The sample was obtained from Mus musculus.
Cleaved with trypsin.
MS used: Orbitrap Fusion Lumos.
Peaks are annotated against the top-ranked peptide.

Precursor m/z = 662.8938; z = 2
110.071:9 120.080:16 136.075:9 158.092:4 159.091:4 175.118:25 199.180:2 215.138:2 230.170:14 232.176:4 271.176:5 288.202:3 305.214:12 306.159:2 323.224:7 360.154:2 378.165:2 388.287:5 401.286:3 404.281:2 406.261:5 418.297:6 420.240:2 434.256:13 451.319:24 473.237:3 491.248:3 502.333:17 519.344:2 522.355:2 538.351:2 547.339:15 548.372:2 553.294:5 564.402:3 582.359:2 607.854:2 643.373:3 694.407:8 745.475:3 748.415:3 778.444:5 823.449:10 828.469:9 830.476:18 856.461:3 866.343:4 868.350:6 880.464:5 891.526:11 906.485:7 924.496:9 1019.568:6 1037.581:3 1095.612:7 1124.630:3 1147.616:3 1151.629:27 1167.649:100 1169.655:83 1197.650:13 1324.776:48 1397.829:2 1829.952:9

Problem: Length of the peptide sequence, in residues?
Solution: Residue count: 8.

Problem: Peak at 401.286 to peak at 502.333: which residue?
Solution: Taking the difference yields 101.047, in agreement with threonine (T), residue mass 101.048.

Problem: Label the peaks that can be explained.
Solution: 175.118 y1 +R, 288.202 y2 +I, 401.286 y3 +L, 502.333 y4 +T, 778.444 y6 +FE, 891.526 y7 +I, 434.256 b1 +[TMTpro]-E, 547.339 b2 +I, 694.407 b3 +F, 823.449 b4 +E, 924.496 b5 +T, 1037.581 b6 +L, 158.092 y1-NH3, 271.176 y2-NH3, 906.485 b5-H2O, 1019.568 b6-H2O, 406.261 a1, 519.344 a2, 1324.776 precursor, 360.154 int FET-H2O, 378.165 int FET, 491.248 int IFET, 120.080 Imm-F, 305.214 intact tag

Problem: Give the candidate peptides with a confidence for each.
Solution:
  [TMTpro]-EIFETLIR - 99%

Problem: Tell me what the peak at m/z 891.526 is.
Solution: For m/z 891.526, the assignment is y7: the last 7 residues (IFETLIR), charge 1+.